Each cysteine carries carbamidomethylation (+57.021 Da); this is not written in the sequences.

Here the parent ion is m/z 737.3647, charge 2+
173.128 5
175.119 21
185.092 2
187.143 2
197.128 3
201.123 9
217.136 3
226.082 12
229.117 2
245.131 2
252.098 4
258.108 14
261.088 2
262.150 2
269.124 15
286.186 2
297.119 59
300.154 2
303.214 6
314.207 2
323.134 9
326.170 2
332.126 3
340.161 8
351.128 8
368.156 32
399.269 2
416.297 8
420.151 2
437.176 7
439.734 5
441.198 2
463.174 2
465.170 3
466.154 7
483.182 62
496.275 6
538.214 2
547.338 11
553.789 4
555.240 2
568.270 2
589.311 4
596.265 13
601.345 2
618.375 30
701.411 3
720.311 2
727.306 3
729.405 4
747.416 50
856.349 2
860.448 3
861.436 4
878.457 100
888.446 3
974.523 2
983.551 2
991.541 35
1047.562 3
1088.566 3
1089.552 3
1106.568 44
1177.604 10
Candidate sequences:
1. [-17.0265]-QNAADIMEAMLKR | almost certain
Calculated monoisotopic mass: 1472.7116 Da
Error: +2.2 ppm
Intensity explained: 91%
Bonds covered: 11 of 12
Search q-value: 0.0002
Labelled peaks: 175.119 y1+, 201.123 int. DI-CO, 217.136 int. IM-CO, 226.082 b2+, 229.117 int. DI, 245.131 int. IM, 258.108 int. AAD, 261.088 int. ME, 269.124 a3+, 286.186 y2-NH3+, 297.119 b3+, 300.154 int. ADI, 303.214 y2+, 332.126 int. MEA, 340.161 a4+, 351.128 b4-NH3+, 368.156 b4+, 399.269 y3-NH3+, 416.297 y3+, 439.734 y7++, 465.170 b5-H2O+, 466.154 b5-NH3+, 483.182 b5+, 496.275 y8++, 547.338 y4+, 553.789 y9++, 568.270 a6+, 589.311 y10++, 596.265 b6+, 601.345 y5-NH3+, 618.375 y5+, 727.306 b7+, 729.405 y6-H2O+, 747.416 y6+, 856.349 b8+, 860.448 y7-H2O+, 861.436 y7-NH3+, 878.457 y7+, 974.523 y8-NH3+, 991.541 y8+, 1088.566 y9-H2O+, 1106.568 y9+, 1177.604 y10+

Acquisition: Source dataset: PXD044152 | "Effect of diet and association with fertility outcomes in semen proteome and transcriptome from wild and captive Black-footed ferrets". The sample is from Mustela nigripes. Semen pellets lysed in RIPA buffer with protease/phosphatase inhibitors; S-Trap tryptic digestion; C18 nanoLC (60 min) on Orbitrap Exploris 480, data-dependent top-30 HCD acquisition; label-free quantification with MSFragger/IonQuant. Conditions of this sample: material: semen (pooled by diet group); method: C18 nanoLC 60 min, Orbitrap Exploris 480, data-dependent acquisition. The peptides come from proteins digested with trypsin.